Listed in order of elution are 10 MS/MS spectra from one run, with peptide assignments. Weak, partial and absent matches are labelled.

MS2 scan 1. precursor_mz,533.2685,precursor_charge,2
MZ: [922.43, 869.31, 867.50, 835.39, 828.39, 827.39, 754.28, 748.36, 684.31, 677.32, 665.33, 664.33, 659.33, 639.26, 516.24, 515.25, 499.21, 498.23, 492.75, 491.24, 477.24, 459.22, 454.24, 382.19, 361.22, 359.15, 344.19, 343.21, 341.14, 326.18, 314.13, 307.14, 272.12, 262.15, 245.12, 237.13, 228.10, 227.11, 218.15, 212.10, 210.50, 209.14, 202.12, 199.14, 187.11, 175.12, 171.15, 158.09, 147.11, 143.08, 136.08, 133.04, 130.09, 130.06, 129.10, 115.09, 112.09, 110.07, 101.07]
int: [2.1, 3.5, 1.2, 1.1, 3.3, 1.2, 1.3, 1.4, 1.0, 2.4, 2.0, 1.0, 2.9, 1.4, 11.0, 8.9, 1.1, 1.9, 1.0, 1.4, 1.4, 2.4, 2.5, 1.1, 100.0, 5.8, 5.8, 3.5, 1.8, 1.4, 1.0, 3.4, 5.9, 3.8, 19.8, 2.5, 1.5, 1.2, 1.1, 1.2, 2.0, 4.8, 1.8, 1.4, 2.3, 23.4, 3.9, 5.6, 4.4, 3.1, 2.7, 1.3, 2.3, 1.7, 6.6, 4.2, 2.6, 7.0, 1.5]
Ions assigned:
* 147.11 = y1 +K
* 218.15 = y2 +A
* 664.33 = y6
* 827.39 = y7 +Y
* 237.13 = b2 +HV
* 129.10 = y1-H2O
* 130.09 = y1-NH3
* 382.19 = b3-H2O
* 209.14 = a2
* 110.07 = Imm-H
* 136.08 = Imm-Y
* 665.33 = y6 isotope
* 828.39 = y7 isotope
Proposed sequence: HVYPGEYAK at M+2, 0.65; else something else, 0.35
Observed mass: 1064.522 Da (M+2 peak)

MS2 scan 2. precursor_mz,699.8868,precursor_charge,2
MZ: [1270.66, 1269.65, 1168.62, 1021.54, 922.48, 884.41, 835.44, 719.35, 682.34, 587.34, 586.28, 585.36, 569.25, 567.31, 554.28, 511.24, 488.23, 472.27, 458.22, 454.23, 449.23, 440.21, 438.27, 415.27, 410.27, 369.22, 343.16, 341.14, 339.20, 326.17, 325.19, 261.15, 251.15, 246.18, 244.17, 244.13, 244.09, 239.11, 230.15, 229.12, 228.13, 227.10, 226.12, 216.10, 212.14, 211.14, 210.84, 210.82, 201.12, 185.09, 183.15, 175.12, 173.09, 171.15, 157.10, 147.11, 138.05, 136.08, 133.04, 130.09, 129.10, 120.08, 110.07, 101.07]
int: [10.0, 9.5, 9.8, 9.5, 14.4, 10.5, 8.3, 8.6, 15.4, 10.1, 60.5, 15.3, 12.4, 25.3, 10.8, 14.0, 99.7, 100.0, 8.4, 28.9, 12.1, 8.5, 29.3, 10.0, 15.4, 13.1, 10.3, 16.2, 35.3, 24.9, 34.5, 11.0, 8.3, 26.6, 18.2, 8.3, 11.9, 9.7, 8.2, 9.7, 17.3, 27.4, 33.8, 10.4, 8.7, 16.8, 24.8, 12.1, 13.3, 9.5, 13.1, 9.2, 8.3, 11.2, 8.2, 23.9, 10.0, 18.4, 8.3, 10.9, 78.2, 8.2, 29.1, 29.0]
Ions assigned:
* 147.11 = y1 +K
* 261.15 = y2 +N
* 449.23 = y4 +TS
* 325.19 = y6++ +TV
* 835.44 = y8 +SV
* 922.48 = y9 +S
* 1021.54 = y10 +V
* 1168.62 = y11 +F
* 1269.65 = y12 +T
* 230.15 = b2 +KT
* 129.10 = y1-H2O
* 130.09 = y1-NH3
* 244.13 = y2-NH3
* 212.14 = b2-H2O
* 120.08 = Imm-F
* 1270.66 = y12 isotope
Proposed sequence: KTFVSSVTVTSNK at M+1, 0.90
Formula: C61H104N16O21; Backbone bonds with an ion: 9 of 12; Protein: Uncharacterized protein LOC116303040 (LOC116303040, A0A6P8INE8); Observed mass: 1397.759 Da (M+1 peak)

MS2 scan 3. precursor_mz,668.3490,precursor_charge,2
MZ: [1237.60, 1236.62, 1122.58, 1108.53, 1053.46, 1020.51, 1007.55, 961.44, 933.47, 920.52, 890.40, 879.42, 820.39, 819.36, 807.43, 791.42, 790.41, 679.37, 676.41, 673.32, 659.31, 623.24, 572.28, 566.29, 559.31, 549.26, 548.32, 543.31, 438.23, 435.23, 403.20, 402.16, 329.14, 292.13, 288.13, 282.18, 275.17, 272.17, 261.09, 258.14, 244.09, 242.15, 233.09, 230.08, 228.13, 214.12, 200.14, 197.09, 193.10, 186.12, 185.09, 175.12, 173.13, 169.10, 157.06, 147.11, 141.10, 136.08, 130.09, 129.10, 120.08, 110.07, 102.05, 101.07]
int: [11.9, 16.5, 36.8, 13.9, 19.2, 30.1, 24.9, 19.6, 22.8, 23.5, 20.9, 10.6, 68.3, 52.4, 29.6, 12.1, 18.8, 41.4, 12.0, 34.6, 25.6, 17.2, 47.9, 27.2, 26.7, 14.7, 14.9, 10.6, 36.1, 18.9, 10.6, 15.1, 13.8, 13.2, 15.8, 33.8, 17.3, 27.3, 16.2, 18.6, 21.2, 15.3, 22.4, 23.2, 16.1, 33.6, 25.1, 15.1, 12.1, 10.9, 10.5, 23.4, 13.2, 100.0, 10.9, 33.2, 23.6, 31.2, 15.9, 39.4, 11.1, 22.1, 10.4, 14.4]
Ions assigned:
* 147.11 = y1 +K
* 275.17 = y2 +Q
* 438.23 = y3 +Y
* 566.29 = y4 +Q
* 679.37 = y5 +L
* 807.43 = y6 +Q
* 920.52 = y7 +L
* 1007.55 = y8 +S
* 1122.58 = y9 +D
* 1236.62 = y10 +N
* 214.12 = b2 +VN
* 329.14 = b3 +D
* 129.10 = y1-H2O
* 130.09 = y1-NH3
* 258.14 = y2-NH3
* 549.26 = y4-NH3
* 790.41 = y6-NH3
* 197.09 = b2-NH3
* 186.12 = a2
* 101.07 = Imm-Q
* 136.08 = Imm-Y
Proposed sequence: VNDSLQLQYQK, 0.99
Formula: C58H94N16O20; Backbone bonds with an ion: 10 of 10; Protein: Microtubule-associated protein RP/EB family member 1-like (LOC116288783, A0A6P8H7L8); Observed mass: 1334.683 Da

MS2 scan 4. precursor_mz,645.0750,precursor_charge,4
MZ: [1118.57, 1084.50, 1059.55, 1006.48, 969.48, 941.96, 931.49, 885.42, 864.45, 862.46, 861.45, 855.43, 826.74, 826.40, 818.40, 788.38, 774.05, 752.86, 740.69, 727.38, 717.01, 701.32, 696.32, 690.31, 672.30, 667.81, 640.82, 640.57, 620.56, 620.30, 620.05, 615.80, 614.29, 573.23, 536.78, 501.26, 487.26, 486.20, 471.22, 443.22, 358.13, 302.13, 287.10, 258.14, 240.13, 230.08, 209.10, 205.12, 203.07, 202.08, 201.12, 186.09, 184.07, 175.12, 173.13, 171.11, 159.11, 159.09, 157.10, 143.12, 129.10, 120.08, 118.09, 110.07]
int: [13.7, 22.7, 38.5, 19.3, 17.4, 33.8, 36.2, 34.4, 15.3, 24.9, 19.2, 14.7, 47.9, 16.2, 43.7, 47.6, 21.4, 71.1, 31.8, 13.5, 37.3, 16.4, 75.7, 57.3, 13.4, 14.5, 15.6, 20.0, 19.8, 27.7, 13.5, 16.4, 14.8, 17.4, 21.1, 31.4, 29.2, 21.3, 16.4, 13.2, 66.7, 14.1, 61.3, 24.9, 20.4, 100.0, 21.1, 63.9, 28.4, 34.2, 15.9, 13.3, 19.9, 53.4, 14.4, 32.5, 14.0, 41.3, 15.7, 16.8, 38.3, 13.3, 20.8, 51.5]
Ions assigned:
* 175.12 = y1 +R
* 667.81 = y10++
* 696.32 = y11++ +G
* 752.86 = y12++ +L
* 788.38 = y13++ +A
* 885.42 = y15++ +GH
* 941.96 = y16++ +I
* 1006.48 = y17++ +E
* 717.01 = y18+++ +H
* 740.69 = y19+++ +A
* 826.40 = y22+++ +GTV
* 620.05 = y22++++
* 157.10 = b2 +VG
* 258.14 = b3 +T
* 864.45 = b9
* 501.26 = b10++ +H
* 536.78 = b11++ +A
* 240.13 = b3-H2O
* 129.10 = a2
* 110.07 = Imm-H
* 120.08 = Imm-F
* 620.30 = y22++++ isotope
* 620.56 = y22++++ 2nd isotope
* 826.74 = y22+++ isotope
Proposed sequence: VGTVAHEIGHALGFYHEQSRPDR at M+1, 0.99
Formula: C113H170N36O34; Backbone bonds with an ion: 14 of 22; Protein: Metalloendopeptidase (LOC116301401, A0A6P8IHZ4); Observed mass: 2576.271 Da (M+1 peak)

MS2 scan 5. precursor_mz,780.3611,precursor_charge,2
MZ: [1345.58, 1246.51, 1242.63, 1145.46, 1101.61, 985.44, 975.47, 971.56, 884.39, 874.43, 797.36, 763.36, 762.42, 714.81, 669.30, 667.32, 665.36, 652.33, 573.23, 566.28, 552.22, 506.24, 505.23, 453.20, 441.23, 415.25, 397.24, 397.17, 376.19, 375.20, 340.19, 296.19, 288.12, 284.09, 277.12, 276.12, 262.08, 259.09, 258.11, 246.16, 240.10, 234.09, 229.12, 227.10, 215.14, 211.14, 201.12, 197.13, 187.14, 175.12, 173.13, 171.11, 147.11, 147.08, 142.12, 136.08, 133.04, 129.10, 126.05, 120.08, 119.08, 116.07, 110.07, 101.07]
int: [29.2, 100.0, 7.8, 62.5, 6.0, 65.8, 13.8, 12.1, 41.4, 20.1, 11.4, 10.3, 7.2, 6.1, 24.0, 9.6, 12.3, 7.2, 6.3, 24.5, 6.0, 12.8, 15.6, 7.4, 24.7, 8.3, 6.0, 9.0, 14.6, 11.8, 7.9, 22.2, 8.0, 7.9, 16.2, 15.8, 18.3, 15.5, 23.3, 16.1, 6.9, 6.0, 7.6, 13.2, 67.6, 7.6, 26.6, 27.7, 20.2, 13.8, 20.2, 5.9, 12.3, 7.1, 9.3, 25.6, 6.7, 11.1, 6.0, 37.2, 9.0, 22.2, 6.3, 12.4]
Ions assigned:
* 175.12 = y1 +R
* 246.16 = y2 +A
* 375.20 = y3 +E
* 506.24 = y4 +M
* 669.30 = y5 +Y
* 797.36 = y6 +Q
* 884.39 = y7 +S
* 985.44 = y8 +T
* 1145.46 = y9 +C[Carbamidomethyl]
* 573.23 = y9++
* 1246.51 = y10 +T
* 1345.58 = y11 +V
* 215.14 = b2 +LT
* 415.25 = b4 +VT
* 763.36 = b7 +C[Carbamidomethyl]TS
* 714.81 = y12-H2O++
* 197.13 = b2-H2O
* 296.19 = b3-H2O
* 397.24 = b4-H2O
* 187.14 = a2
* 173.13 = int. TV-CO
* 201.12 = int. TV
* 234.09 = int. TC[Carbamidomethyl]-CO
* 262.08 = int. TC[Carbamidomethyl]
* 101.07 = Imm-Q
* 133.04 = Imm-C(cam)
* 136.08 = Imm-Y
Proposed sequence: LTVTC[Carbamidomethyl]TSQYMEAR, 0.99
Formula: C64H106N18O23S2; Backbone bonds with an ion: 11 of 12; Protein: ZP domain-containing protein-like (LOC116286477, A0A6P8H8V9); Observed mass: 1558.708 Da

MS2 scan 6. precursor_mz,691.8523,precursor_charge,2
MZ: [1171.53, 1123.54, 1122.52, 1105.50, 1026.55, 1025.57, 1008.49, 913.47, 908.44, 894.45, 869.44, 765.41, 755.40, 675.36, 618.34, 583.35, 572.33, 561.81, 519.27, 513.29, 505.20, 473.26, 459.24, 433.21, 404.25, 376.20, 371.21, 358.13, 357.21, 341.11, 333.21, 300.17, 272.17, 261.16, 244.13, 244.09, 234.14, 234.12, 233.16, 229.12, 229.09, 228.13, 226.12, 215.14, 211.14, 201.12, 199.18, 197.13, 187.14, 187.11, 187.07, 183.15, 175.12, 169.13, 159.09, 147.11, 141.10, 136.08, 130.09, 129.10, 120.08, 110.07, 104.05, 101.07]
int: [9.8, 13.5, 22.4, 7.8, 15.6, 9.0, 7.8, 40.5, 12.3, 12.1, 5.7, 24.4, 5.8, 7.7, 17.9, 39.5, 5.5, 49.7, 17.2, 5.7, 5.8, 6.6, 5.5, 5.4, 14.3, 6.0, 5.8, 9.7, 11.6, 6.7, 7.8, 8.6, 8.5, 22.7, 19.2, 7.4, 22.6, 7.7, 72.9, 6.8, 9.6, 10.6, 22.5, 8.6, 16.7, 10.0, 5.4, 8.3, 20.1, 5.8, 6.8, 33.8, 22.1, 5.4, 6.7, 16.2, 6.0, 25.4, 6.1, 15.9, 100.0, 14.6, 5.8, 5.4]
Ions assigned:
* 147.11 = y1 +K
* 234.14 = y2 +S
* 333.21 = y3 +V
* 404.25 = y4 +A
* 519.27 = y5 +D
* 618.34 = y6 +V
* 765.41 = y7 +F
* 894.45 = y8 +E
* 1008.49 = y9 +N
* 261.16 = b2 +FI
* 129.10 = y1-H2O
* 130.09 = y1-NH3
* 1105.50 = y10-NH3
* 233.16 = a2
* 358.13 = int. NNE
* 433.21 = int. FVDA
* 505.20 = int. NNEF
* 120.08 = Imm-F
Proposed sequence: FINNEFVDAVSK, 0.99
Formula: C63H95N15O20; Backbone bonds with an ion: 10 of 11; Protein: Retinal dehydrogenase 1-like (LOC116289168, A0A6P8HH62); Observed mass: 1381.690 Da

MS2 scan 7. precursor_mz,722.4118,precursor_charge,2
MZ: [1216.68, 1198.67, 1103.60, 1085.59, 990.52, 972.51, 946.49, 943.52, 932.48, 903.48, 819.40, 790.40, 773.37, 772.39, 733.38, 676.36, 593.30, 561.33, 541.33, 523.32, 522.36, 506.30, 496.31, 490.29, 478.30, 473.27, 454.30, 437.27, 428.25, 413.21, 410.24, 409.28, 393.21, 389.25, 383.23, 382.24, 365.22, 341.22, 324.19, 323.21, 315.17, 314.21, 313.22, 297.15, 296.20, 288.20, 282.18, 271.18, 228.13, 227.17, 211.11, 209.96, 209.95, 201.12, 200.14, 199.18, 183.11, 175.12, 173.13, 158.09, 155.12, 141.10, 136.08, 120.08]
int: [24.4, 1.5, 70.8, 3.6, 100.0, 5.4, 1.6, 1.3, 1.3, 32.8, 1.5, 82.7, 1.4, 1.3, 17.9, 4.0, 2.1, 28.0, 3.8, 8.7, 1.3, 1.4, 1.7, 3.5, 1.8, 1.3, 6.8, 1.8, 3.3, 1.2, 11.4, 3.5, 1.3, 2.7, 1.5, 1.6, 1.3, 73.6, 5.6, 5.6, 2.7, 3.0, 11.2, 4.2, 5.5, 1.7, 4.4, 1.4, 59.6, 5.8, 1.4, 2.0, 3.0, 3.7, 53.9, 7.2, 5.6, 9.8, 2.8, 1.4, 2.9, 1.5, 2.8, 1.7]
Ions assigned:
* 175.12 = y1 +R
* 288.20 = y2 +L
* 389.25 = y3 +T
* 490.29 = y4 +T
* 561.33 = y5 +A
* 676.36 = y6 +D
* 733.38 = y7 +G
* 790.40 = y8 +G
* 903.48 = y9 +L
* 990.52 = y10 +S
* 1103.60 = y11 +L
* 1216.68 = y12 +L
* 228.13 = b2 +NL
* 341.22 = b3 +L
* 454.30 = b4 +L
* 541.33 = b5 +S
* 158.09 = y1-NH3
* 271.18 = y2-NH3
* 473.27 = y4-NH3
* 772.39 = y8-H2O
* 773.37 = y8-NH3
* 972.51 = y10-H2O
* 1085.59 = y11-H2O
* 1198.67 = y12-H2O
* 211.11 = b2-NH3
* 323.21 = b3-H2O
* 324.19 = b3-NH3
* 437.27 = b4-NH3
* 523.32 = b5-H2O
* 200.14 = a2
* 313.22 = a3
* 173.13 = int. LS-CO
* 183.11 = int. LS-H2O
* 199.18 = int. LL-CO
* 201.12 = int. LS
* 227.17 = int. LL
* 296.20 = int. LLS-H2O
* 314.21 = int. LLS
* 315.17 = int. SLGG
Proposed sequence: NLLLSLGGDATTLR, 0.99
Formula: C62H110N18O21; Backbone bonds with an ion: 12 of 13; Protein: EGF and laminin G domain-containing protein-like (LOC116295432, A0A6P8HRT5); Observed mass: 1442.809 Da

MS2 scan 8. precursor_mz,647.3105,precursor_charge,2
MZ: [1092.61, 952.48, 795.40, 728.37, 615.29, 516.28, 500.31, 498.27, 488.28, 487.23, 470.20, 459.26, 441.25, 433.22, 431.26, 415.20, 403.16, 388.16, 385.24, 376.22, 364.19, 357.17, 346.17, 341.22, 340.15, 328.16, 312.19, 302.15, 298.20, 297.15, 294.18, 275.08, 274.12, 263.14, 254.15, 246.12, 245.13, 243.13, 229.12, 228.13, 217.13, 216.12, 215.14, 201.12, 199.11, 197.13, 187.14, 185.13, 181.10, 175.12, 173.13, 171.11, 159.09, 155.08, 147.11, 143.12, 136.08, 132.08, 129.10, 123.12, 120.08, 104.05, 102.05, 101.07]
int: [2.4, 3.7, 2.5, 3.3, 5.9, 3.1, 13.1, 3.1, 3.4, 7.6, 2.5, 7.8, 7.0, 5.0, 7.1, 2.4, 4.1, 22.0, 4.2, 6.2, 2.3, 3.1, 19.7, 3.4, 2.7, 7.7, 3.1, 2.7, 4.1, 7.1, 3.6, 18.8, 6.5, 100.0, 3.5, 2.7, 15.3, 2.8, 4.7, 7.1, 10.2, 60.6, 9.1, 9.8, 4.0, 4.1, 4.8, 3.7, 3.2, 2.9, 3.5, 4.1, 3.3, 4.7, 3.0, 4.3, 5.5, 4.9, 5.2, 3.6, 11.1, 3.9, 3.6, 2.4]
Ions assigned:
* 263.14 = y2 +PF
* 364.19 = y3 +T
* 275.08 = b2 +NC[Carbamidomethyl]
* 388.16 = b3 +I
* 487.23 = b4 +V
* 615.29 = b5 +Q
* 728.37 = b6 +I
* 245.13 = y2-H2O
* 346.17 = y3-H2O
* 470.20 = b4-NH3
* 341.22 = int. IVQ
* 357.17 = int. QID
* 101.07 = Imm-Q
* 120.08 = Imm-F
Proposed sequence: NC[Carbamidomethyl]IVQIDSTPF, 0.99
Formula: C56H88N14O19S; Backbone bonds with an ion: 7 of 10; Protein: 40S ribosomal protein S8 (LOC116305119, A0A6P8IUU3); Observed mass: 1292.606 Da

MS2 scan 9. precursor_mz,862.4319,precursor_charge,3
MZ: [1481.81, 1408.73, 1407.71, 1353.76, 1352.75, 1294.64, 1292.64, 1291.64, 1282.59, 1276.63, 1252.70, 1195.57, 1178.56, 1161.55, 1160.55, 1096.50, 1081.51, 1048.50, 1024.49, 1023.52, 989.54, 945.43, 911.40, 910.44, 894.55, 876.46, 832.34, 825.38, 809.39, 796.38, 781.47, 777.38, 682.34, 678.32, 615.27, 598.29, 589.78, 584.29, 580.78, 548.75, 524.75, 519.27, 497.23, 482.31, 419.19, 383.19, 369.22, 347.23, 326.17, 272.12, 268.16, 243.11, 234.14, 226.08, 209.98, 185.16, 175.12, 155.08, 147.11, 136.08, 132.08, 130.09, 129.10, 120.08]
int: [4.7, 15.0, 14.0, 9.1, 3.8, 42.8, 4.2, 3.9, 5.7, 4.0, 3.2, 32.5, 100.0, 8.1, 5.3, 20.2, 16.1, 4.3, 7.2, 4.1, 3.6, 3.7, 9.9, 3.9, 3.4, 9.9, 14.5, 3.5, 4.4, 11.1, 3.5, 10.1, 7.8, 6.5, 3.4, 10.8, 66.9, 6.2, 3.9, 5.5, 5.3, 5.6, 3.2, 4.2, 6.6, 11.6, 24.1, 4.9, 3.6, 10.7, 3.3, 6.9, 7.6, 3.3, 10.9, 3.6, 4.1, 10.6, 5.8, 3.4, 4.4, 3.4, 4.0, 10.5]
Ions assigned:
* 147.11 = y1 +K
* 234.14 = y2 +S
* 347.23 = y3 +L
* 519.27 = y5 +GD
* 682.34 = y6 +Y
* 796.38 = y7 +N
* 911.40 = y8 +D
* 1024.49 = y9 +L
* 1081.51 = y10 +G
* 1178.56 = y11 +P
* 589.78 = y11++
* 1291.64 = y12 +I
* 272.12 = b3 +GDV
* 419.19 = b4 +F
* 809.39 = b8
* 910.44 = b9 +T
* 1096.50 = b11 +AD
* 548.75 = b11++
* 1195.57 = b12 +V
* 598.29 = b12++
* 1294.64 = b13 +V
* 1407.71 = b14 +I
* 129.10 = y1-H2O
* 130.09 = y1-NH3
* 1160.55 = y11-H2O
* 580.78 = y11-H2O++
* 1276.63 = b13-H2O
* 155.08 = int. PG
* 268.16 = int. IPG
* 383.19 = int. PGLD
* 497.23 = int. PGLDN
* 120.08 = Imm-F
* 136.08 = Imm-Y
* 1292.64 = y12 isotope
* 1408.73 = b14 isotope
Proposed sequence: GDVFPVGHTADVVIPGLDNYGDLSK, 0.99
Formula: C116H177N29O38; Backbone bonds with an ion: 17 of 24; Protein: Filamin-A-like (LOC116305872, A0A6P8IWE9); Observed mass: 2584.274 Da

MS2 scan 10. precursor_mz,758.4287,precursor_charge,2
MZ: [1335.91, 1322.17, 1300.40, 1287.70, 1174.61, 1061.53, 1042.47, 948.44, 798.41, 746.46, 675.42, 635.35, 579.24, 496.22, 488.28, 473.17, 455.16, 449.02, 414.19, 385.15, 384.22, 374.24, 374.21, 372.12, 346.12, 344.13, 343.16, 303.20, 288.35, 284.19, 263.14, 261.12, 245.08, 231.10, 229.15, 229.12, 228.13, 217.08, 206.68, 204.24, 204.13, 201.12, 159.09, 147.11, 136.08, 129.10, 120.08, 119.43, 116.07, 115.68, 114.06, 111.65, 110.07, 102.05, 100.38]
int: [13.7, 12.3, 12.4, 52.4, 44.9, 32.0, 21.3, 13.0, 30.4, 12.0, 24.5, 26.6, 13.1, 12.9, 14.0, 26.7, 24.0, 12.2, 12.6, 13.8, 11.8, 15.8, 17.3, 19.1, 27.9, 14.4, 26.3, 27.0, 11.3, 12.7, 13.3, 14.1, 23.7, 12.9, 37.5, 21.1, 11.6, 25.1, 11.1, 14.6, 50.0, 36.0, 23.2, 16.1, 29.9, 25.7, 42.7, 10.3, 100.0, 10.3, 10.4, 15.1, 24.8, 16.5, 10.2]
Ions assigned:
* 116.07 = y1 +P
* 229.15 = y2 +I
* 229.12 = b2 +DI
* 343.16 = b3 +N
* 414.19 = b4 +A
* 948.44 = b9
* 1061.53 = b10 +L
* 1174.61 = b11 +L
* 1287.70 = b12 +I
* 635.35 = b12-H2O++
* 201.12 = a2
* 675.42 = int. PTHLLI
* 110.07 = Imm-H
Proposed sequence: DINAQAPTHLLIIP, 0.99
Formula: C69H114N18O20; Backbone bonds with an ion: 8 of 13; Protein: Histidine triad nucleotide-binding protein 1-like (LOC116301312, A0A6P8IH83); Observed mass: 1514.843 Da

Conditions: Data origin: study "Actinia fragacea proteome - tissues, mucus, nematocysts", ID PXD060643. Sample species: Actinia fragacea. Sample conditions: extract: SDT buffer protein extract, trypsin digest. The proteins were cleaved with trypsin. The instrument in this experiment was Q Exactive HF.